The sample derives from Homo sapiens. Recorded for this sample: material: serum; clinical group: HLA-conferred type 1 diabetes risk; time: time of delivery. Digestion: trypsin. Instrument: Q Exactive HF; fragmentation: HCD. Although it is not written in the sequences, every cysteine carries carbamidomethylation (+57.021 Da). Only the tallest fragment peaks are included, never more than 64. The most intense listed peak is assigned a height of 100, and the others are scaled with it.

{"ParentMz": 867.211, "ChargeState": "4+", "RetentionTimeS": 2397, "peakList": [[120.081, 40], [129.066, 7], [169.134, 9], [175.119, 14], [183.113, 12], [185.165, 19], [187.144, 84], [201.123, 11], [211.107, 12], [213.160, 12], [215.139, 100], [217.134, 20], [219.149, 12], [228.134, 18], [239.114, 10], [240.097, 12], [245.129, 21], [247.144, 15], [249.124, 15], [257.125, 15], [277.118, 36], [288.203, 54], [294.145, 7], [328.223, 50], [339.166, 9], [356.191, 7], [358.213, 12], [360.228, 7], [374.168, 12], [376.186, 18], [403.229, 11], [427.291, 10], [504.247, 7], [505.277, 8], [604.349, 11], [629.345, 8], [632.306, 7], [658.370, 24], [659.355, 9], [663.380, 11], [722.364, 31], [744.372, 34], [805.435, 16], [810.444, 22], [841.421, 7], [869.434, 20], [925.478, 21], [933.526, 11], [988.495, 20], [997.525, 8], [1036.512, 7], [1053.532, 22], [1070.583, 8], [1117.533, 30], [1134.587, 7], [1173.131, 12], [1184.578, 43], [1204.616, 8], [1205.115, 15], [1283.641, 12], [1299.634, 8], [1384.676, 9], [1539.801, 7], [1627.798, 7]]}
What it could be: {"TLLVFEVQQPFLFVLWDQQHKFPVFM(+15.99)GR": "90%"}
Modifications: oxidation on M26
Molecular formula: C168H245N39O39S
Explained intensity: 47%
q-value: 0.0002
Protein match: Plasma protease C1 inhibitor (SERPING1, P05155)
Location: 467-494
Precursor neutral mass: 3464.815 Da
Order taken from the database: T1-L2, F5-Q9, P10-Q19, P23-G27
Marked peaks:
m/z 120.081: imm(F)
m/z 175.119: y1
m/z 187.144: a2
m/z 215.139: b2
m/z 328.223: b3
m/z 356.191: int VQQ
m/z 358.213: int PFL
m/z 360.228: int LVF
m/z 376.186: int VFE
m/z 427.291: b4
m/z 504.247: int FEVQ
m/z 505.277: int PFLF
m/z 604.349: int PFLFV
m/z 658.370: y6-CH4SO
m/z 722.364: y6
m/z 744.372: y12-H2O 2+
m/z 805.435: y7-CH4SO
m/z 869.434: y7
m/z 933.526: y8-CH4SO
m/z 997.525: y8
m/z 1070.583: y9-CH4SO
m/z 1134.587: y9
m/z 1204.616: y19 2+
m/z 1205.115: y19 2+ 13C